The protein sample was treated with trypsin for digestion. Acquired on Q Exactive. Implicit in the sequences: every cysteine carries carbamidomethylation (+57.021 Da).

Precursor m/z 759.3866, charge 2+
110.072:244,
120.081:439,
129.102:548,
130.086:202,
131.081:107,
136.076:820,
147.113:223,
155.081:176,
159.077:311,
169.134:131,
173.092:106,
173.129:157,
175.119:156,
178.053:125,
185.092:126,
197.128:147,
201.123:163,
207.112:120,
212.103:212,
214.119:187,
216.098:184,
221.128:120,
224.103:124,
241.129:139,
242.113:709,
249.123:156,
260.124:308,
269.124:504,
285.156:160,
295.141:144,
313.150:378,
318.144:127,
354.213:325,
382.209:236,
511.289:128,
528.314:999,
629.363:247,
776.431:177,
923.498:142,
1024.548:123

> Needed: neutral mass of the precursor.
The value is 1516.759 Da, the product of (m/z − 1.00728) and 2.

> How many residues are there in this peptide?
14 amino acid residues.

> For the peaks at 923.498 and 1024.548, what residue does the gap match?
Observed difference: 101.050. Matching residue: threonine (T). Residue mass: 101.048.

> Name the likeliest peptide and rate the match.
TGTAYTFFTPGNIK [almost certain, 99%]

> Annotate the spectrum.
120.081 -> immonium F, 129.102 -> y1-H2O, 130.086 -> y1-NH3, 131.081 -> a2, 136.076 -> immonium Y, 147.113 -> y1, 155.081 -> internal-PG, 159.077 -> b2, 173.092 -> internal-TA, 221.128 -> internal-TF-CO, 242.113 -> b3-H2O, 249.123 -> internal-TF, 260.124 -> b3, 269.124 -> internal-PGN, 285.156 -> internal-GNI, 313.150 -> b4-H2O, 382.209 -> internal-PGNI, 511.289 -> y5-NH3, 528.314 -> y5, 629.363 -> y6, 776.431 -> y7, 923.498 -> y8, 1024.548 -> y9